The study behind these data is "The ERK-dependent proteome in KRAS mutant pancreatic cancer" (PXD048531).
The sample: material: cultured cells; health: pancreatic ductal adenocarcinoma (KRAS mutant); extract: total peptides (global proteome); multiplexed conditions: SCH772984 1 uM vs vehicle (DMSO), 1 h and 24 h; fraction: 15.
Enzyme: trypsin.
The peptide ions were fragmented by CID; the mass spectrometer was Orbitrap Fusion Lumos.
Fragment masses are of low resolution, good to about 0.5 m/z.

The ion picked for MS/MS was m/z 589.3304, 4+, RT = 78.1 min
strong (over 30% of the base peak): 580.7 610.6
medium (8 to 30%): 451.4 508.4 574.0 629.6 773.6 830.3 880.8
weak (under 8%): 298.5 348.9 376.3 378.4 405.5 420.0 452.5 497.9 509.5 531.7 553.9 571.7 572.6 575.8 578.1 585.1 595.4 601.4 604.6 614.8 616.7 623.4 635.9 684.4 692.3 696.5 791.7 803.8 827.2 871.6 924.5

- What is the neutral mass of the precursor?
  2353.292 Da. Working: subtract the proton mass 1.00728 from the m/z, then multiply by 4.

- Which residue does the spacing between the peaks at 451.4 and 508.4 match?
  The gap is 57.0, which matches glycine (G), residue mass 57.0.

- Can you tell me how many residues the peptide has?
  16 amino acid residues.

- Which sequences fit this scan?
  [TMTpro]-APPNATLEHFYLTSGK[TMTpro] 0.99

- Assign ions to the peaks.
  451.4: y1, 508.4: y2, 595.4: y3, 298.5: y3++, 348.9: y4++, 773.6: b11++, 830.3: b12++, 880.8: b13++, 871.6: b13-H2O++, 585.1: parent-H2O++++, 452.5: y1 iso1, 509.5: y2 iso1

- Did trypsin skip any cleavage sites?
  Zero missed sites.

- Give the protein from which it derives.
  Ceramide synthase 2 (CERS2, Q96G23), residues 78 to 93.

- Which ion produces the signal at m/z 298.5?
  m/z 298.5 = y3++; the last 3 residues (SGK), charge 2+.

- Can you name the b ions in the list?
  b11, b12 and b13.